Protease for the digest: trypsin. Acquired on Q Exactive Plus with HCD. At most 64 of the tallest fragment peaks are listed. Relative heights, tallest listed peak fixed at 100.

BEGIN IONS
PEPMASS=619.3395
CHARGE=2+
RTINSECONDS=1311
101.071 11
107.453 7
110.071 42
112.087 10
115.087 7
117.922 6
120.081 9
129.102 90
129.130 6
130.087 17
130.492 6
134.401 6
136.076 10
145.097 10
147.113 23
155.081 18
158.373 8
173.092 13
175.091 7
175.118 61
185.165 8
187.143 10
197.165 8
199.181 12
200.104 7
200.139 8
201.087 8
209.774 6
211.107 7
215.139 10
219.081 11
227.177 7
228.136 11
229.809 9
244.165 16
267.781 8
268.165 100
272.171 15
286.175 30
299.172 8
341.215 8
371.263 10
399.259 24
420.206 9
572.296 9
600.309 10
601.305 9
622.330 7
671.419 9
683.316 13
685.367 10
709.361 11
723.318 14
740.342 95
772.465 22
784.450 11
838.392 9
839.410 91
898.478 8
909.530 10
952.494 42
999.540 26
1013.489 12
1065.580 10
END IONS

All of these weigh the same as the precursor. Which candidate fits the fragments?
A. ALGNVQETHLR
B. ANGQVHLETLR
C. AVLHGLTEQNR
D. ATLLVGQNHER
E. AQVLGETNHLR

D. Matched ions (b and y): 1 for A, 1 for B, 1 for C, 10 for D and 3 for E.

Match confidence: 0.99
Matched peaks: 101.071 [imm. Q]; 110.071 [imm. H]; 112.087 [imm. R-NH3]; 145.097 [a(2)]; 155.081 [b(2)-H2O]; 173.092 [b(2)]; 175.118 [y(1)]; 187.143 [int TL-CO]; 215.139 [int TL]; 268.165 [b(3)-H2O]; 286.175 [b(3)]; 371.263 [a(4)]; 399.259 [b(4)]; 420.206 [y(7)++]; 683.316 [y(5)]; 723.318 [y(6)-NH3]; 740.342 [y(6)]; 839.410 [y(7)]; 952.494 [y(8)]; 1065.580 [y(9)]